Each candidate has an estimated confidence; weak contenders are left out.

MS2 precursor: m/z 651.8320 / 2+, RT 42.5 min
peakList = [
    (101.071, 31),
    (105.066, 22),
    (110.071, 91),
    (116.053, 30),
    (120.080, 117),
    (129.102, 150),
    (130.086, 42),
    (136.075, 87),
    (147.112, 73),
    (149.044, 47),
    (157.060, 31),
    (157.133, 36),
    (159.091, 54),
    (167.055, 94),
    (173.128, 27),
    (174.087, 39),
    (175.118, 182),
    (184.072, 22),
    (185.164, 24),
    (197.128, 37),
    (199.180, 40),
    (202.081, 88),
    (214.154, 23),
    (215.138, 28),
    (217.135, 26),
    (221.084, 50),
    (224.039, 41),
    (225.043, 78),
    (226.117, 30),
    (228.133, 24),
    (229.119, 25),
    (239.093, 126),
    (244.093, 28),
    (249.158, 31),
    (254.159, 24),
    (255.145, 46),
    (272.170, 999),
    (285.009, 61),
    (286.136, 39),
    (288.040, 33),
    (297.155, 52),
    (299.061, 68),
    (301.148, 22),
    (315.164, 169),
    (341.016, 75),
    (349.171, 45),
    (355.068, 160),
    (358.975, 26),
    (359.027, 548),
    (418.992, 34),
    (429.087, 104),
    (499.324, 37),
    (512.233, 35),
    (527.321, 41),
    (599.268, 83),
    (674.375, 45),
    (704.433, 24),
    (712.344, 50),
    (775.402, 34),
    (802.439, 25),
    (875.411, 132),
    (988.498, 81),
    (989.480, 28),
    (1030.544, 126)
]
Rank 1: NSLIYLSYSDK
Assignment confidence: 0.99
PTMs: none
Chemical formula: C59H91N13O20
Calculated mass: 1301.6503 Da
Mass error: -0.7 ppm
Matched intensity: 22%
Bonds covered: 8 of 10
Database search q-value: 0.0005
Residues whose order the peaks leave open: N1-S2, S9-D10
Peak assignments: y1 +K (147.11), y3 +SD (349.17), y4 +Y (512.23), y5 +S (599.27), y6 +L (712.34), y7 +Y (875.41), y8 +I (988.50), b2 +NS (202.08), b3 +L (315.16), y1-H2O (129.10), y1-NH3 (130.09), b2-H2O (184.07), b3-H2O (297.16), a2 (174.09), Imm-Y (136.08)

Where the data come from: enzyme=trypsin. Instrument for these spectra: Q Exactive HF-X.